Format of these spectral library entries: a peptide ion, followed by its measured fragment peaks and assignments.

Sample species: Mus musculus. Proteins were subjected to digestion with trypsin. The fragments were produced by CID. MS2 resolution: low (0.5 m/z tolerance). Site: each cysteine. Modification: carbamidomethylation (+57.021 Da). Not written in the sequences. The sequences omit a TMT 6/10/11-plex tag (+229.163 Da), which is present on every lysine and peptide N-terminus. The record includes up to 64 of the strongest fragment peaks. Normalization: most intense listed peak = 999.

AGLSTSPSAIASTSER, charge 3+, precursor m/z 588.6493
230.11 154
231.19 41
330.35 63
358.20 190 b2
359.20 101
360.14 75
376.12 148
377.16 85
378.12 47
390.94 50
477.33 48
492.35 149 y4 or b9-18^2+
503.93 46
505.21 413
506.15 58
507.05 55
509.80 142 y10^2+
510.81 46
557.95 252 b10^2+
562.49 44
567.10 92
568.11 45
570.54 75
573.10 118
574.18 999
575.24 41
576.59 510
578.71 50
579.68 329
580.70 142
582.54 241
593.40 60 b11^2+
603.25 65
604.17 661 y12^2+
636.61 43
637.56 41
650.17 81 y6
653.05 48
655.21 52
672.18 82
673.17 238
678.10 63
678.77 61
722.04 91 b14-18^2+
799.38 80
800.48 76
801.33 39
805.36 77
816.16 67
817.22 121
818.17 160
818.95 66
820.18 323
946.28 58
947.16 84
948.33 71
1001.56 59 b9
1017.15 57
1018.12 189
1019.26 323
1020.39 206
1021.34 341
1022.22 148
1023.35 107
Posterior probability: 0.99

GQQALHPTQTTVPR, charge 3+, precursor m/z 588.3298
235.07 26
254.96 17
272.25 75
307.73 43
309.07 18
353.70 18
376.10 19
401.62 17
410.79 28
418.69 281
432.70 764 b6^2+
441.28 67
450.21 367 y8^2+
472.16 21 y4
481.21 29 b7^2+
509.66 164 y9-18^2+
510.57 23
518.67 180 y9^2+
522.65 37
529.11 18
531.60 75 b8^2+
535.59 54
543.11 67 b3
547.48 15
553.02 26
553.65 15
558.31 16
561.93 36
566.34 49
567.42 45
570.15 22
573.27 143 y5
574.25 42 y5 isotope
575.24 30
576.25 51
579.16 62
582.27 915 p-18^3+
595.64 20 b9^2+
614.17 220 b4
615.22 28 b4 isotope
646.17 18
687.70 37
696.68 19
699.17 18
701.17 124 y6
725.95 25
727.19 671 b5
728.23 107 b5 isotope
737.47 78
746.32 63 b12^2+
788.26 20
802.24 64 y7
802.95 30
803.84 48
804.77 25
812.09 28
836.28 23
864.38 341 b6
881.21 46
882.25 15
899.22 999 y8
900.25 187 y8 isotope
901.20 18
1036.64 64
Posterior probability: 0.99

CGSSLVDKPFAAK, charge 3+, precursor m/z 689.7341
230.25 39
376.21 36 y1
390.19 15
447.30 21
477.28 20
518.31 21 y3
534.55 18
560.47 999 y6^2+
561.49 53
576.26 21
591.33 15
595.37 49
617.67 26 y7^2+
618.33 16
636.80 26
637.73 24
647.10 21
653.41 218 b8^2+
654.37 21
655.15 15
658.23 49
659.40 19
660.44 32
661.21 17
662.28 15
665.24 20
667.76 74
670.08 17
672.45 38
673.39 24
680.79 85
681.57 15
683.82 68 p-18^3+
718.35 15
734.16 15
762.29 101 y5
763.46 56 y5 isotope
767.44 21 y10^2+
775.52 36 b10^2+
784.41 30
788.32 15
796.43 16
811.10 45
833.25 31 b6
834.21 26
839.75 58
846.81 22
855.27 15
902.38 17
919.78 70
947.14 29
948.30 323 b7
949.32 143 b7 isotope
950.36 17
955.08 117
955.90 215
957.11 249
1003.54 18
1149.36 17
1220.55 15
1221.55 22
1222.59 27
1223.46 23
1224.47 27
Posterior probability: 0.99